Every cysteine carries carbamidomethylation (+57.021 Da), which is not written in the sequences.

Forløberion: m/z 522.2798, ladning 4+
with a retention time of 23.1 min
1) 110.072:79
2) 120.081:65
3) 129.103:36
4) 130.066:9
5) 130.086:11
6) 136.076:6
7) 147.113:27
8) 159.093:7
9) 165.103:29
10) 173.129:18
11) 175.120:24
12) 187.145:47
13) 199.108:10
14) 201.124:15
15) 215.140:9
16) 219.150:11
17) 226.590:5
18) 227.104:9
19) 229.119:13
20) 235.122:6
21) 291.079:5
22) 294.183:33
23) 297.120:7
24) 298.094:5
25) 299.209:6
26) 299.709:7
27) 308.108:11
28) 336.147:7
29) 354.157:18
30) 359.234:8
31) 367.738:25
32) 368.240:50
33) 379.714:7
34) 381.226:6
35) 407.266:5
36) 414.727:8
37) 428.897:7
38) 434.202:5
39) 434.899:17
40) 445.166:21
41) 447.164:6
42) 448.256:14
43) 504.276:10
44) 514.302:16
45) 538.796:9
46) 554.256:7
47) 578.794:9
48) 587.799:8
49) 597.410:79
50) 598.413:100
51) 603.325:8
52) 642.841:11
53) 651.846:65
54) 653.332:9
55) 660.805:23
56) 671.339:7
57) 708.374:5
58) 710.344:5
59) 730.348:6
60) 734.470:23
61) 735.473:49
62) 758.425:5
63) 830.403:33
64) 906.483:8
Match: EGQSIGVIPEGIDKN(-nh3)GKPHK
Match confidence: 35%
Neutral mass: 2085.090 Da
Assignments: 110.072 H immonium | 129.103 y1-H2O | 130.086 y1-NH3 | 147.113 y1 | 297.120 b3-H2O | 381.226 y3 | 434.899 y12³⁺ | 538.796 y10²⁺ | 554.256 b6-H2O | 603.325 y11²⁺ | 642.841 y12-H2O²⁺ | 651.846 y12²⁺ | 653.332 b7-H2O | 671.339 b7 | 906.483 y8

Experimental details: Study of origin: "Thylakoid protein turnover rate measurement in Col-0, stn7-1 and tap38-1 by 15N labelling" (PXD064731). The sample was sourced from Arabidopsis thaliana. Sample conditions: strain: Col-0; genotype: wild type; treatment: 15N metabolic labelling. The digestion used trypsin. Peptides were fragmented with HCD and the spectra were recorded on Orbitrap Exploris 240.